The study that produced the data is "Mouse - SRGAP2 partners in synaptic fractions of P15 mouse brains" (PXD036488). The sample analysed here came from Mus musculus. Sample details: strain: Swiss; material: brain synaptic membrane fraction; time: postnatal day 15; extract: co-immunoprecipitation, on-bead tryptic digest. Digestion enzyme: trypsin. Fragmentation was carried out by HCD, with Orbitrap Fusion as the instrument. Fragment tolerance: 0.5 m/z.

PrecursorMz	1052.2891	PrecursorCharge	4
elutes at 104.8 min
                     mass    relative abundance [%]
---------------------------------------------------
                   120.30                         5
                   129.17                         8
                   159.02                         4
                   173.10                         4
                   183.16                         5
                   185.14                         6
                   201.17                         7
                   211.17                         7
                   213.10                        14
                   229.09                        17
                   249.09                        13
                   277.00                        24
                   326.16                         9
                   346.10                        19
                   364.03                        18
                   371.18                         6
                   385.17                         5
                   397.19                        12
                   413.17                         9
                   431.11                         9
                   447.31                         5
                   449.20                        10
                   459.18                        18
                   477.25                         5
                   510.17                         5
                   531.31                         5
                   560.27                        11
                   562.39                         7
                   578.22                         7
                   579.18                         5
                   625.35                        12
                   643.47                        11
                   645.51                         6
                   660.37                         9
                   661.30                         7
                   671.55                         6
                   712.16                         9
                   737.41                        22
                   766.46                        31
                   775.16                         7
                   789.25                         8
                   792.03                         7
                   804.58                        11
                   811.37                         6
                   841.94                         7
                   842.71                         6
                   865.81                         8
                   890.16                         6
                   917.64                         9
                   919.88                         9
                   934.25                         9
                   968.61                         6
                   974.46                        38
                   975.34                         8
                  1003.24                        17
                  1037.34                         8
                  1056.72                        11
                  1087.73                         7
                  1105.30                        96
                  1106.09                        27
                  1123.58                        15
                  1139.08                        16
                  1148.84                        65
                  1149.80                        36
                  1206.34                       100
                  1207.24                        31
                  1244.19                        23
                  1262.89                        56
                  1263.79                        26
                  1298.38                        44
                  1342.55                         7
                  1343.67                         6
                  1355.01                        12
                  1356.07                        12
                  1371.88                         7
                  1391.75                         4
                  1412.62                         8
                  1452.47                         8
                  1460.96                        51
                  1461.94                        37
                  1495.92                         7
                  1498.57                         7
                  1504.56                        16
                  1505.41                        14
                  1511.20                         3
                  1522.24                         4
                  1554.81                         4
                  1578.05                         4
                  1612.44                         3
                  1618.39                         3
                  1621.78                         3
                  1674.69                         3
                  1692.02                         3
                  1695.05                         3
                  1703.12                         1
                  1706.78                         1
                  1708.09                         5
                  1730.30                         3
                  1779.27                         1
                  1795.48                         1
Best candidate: FESITTNGDSFSPDLALDSPGTDHFVIIAQLKEEVATLK (very high)
Modifications: none
Calculated mass: 4205.1056 Da
Precursor error: +5.2 ppm
Matched intensity: 59%
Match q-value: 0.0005
Source protein: Protein FAM76A (Fam76a, Q922G2)
Location: 191-229
Order taken from the database: F1-E2, T6-N7, G8-S10, G21-F25, V26-L31, V35-K39
Labelled peaks: 1206.34 [y22^2+], 1105.30 [y20^2+], 1148.84 [y21^2+], 1262.89 [y23^2+], 1460.96 [y27^2+], 1298.38 [y24^2+], 974.46 [y27^3+], 766.46 [y21^3+], 277.00 [b2], 1244.19 [b24-H2O^2+ or y35^3+], 737.41 [y20^3+], 346.10 [b3-H2O], 364.03 [b3], 459.18 [b4-H2O or y8^2+], 1003.24 [y28^3+], 1504.56 [y28^2+], 249.09 [a2], 1355.01 [y25^2+], 397.19 [b7^2+], 560.27 [b5-H2O], 804.58 [y22^3+], 1056.72 [y19^2+], 449.20 [a4], 917.64 [y8], 660.37 [y6], 1412.62 [y26^2+], 129.17 [y1-H2O], 789.25 [y7], 1498.57 [b14], 578.22 [b5], 477.25 [b4], 531.31 [y5], 1578.05 [y29^2+], 1554.81 [y14], 1612.44 [y30-H2O^2+]